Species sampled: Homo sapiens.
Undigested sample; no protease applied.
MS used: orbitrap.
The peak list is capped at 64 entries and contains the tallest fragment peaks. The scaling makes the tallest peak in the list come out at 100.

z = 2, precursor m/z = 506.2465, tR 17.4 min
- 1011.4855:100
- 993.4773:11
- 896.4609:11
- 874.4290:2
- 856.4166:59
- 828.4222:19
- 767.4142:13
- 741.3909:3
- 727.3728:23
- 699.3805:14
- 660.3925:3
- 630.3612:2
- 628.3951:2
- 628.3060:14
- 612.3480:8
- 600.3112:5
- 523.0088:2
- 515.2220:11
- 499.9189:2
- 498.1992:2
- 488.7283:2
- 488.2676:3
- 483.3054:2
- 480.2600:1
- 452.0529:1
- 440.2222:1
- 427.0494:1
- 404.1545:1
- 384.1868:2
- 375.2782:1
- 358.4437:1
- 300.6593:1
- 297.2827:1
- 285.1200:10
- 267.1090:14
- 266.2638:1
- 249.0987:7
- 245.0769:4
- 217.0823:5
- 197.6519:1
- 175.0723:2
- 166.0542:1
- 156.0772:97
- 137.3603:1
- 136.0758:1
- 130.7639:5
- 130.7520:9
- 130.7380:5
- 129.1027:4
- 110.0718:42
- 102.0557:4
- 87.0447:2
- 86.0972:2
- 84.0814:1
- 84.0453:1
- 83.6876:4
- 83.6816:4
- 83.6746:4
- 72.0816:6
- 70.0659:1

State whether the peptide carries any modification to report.
Negative.

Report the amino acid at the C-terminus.
Histidine, symbol H.

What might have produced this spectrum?
DENRIVEH
Conf.: confident, 99%
Could also be: none found

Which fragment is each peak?
  72.0816 imm. V
  84.0453 imm. E-H2O
  86.0972 imm. L/I
  102.0557 imm. E
  110.0718 imm. H
  156.0772 y1
  217.0823 a2
  245.0769 b2
  267.1090 y2-H2O
  285.1200 y2
  384.1868 y3
  440.2222 y7-NH3 2+
  483.3054 internal-NRIV
  498.1992 b4-NH3
  515.2220 b4
  600.3112 a5
  628.3060 b5
  699.3805 a6
  727.3728 b6
  767.4142 y6
  828.4222 a7
  856.4166 b7
  896.4609 y7
  1011.4855 precursor